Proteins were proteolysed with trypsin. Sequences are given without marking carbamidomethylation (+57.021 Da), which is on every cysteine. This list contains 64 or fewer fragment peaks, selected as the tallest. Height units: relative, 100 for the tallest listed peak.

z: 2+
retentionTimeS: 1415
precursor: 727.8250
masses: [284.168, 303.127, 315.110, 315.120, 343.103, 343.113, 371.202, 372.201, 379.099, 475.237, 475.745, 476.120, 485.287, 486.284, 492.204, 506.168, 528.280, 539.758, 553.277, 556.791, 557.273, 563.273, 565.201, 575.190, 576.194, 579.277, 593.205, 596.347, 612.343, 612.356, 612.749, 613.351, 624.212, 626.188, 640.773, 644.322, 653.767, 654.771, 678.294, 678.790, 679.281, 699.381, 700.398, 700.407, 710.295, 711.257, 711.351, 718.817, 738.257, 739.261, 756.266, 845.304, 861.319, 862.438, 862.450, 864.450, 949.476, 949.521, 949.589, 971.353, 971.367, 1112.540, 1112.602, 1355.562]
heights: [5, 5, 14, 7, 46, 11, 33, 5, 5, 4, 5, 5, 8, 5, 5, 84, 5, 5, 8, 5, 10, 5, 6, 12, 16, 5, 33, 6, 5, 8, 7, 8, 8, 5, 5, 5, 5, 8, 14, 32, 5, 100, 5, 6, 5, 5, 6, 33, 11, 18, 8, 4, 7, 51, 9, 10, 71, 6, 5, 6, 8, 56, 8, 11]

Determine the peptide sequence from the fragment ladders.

The precursor at m/z 727.8250 with charge 2+ has a neutral mass of 1453.635 Da.

The y ladder begins at 19.018 (water plus a proton) and is read from the C-terminus:
y2 284.168: +265.150 = a gap consistent with H + K
y3 371.202: +87.034 = S
y5 612.343: +241.141 = a gap consistent with L/I + Q
y6 699.381: +87.038 = S
y7 862.438: +163.057 = Y
y8 949.476: +87.038 = S
y9 1112.540: +163.064 = Y
y10 1355.562: +243.022 = Y(+79.97)
From the last y ion to the whole peptide (MH+): 99.08 = V

b series, read from the N-terminus, starting from a proton (1.007):
b? 343.103: +342.096 = unidentified residues
b? 506.168: +163.065 = Y
b? 593.205: +87.037 = S
b? 756.266: +163.061 = Y
b? 971.353: +215.087 = a gap consistent with N + T, or Q + S

Between the cleavages of b 971.353 and y 612.343, by the precursor mass: 128.05 = Q
Between the cleavages of b 971.353 and y 371.202, by the precursor mass: 113.10 = L/I

What the steps support is VY[Phospho]YSYSQLS{265.150}; they leave the rest open. Read L as L or I.

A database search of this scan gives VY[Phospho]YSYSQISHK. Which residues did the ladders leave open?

265.150: HK, 265.154 by calculation
The whole peptide comes to 1453.628 Da, against 1453.635 measured.

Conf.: very strong, 99%
Fragment annotation:
284.168 → y2
315.110 → a2
343.103 → b2
371.202 → y3
475.237 → y8++
506.168 → b3
565.201 → a4
575.190 → b4-H2O
593.205 → b4
612.343 → y5
654.771 → b10++
678.294 → y10++
699.381 → y6
718.817 → precursor-H2O++
738.257 → b5-H2O
756.266 → b5
862.438 → y7
949.476 → y8
971.353 → b7
1112.540 → y9
1355.562 → y10